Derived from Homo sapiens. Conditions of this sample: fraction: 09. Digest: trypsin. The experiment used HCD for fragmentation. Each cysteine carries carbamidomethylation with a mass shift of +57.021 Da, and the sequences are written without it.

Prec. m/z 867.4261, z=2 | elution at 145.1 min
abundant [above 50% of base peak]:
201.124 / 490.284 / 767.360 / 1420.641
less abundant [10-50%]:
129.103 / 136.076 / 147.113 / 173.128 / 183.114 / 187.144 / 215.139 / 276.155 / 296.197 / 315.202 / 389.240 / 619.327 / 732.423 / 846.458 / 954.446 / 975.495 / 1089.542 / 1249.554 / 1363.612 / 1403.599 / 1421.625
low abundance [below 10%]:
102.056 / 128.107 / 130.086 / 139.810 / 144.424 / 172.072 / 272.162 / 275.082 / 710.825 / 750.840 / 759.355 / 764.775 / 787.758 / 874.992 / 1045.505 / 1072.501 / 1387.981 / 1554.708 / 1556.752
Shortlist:
#1 VTIGNCNENLETLEK - very strong, 99%
Formula: C71H120N20O28S | Calculated mass: 1732.8302 Da | Error: +4.3 ppm | Intensity explained: 84% | Cleavages seen: 13 of 14 | Protein: Adhesion G-protein coupled receptor G7 (ADGRG7, Q96K78) | Location: 134-148 | Organism: Homo sapiens | Observed mass: 1732.838 Da | Order not fixed by the main ion series: V1-T2
Interpreted peaks:
Imm-E: 102.06
y1-18: 129.10
y1-17: 130.09
y1: 147.11
GN internal: 172.07
a2: 173.13
b2-18: 183.11
TI-28 internal: 187.14
b2: 201.12
TI internal: 215.14
TIG internal: 272.16
NC internal: 275.08
y2: 276.16
b3-18: 296.20
y3: 389.24
y4: 490.28
y5: 619.33
y12^2: 710.83
y6: 732.42
b7: 759.36
y13^2: 767.36
y7: 846.46
y8: 975.50
y9-17: 1072.50
y9: 1089.54
y10: 1249.55
y11: 1363.61
y12-17: 1403.60
y12: 1420.64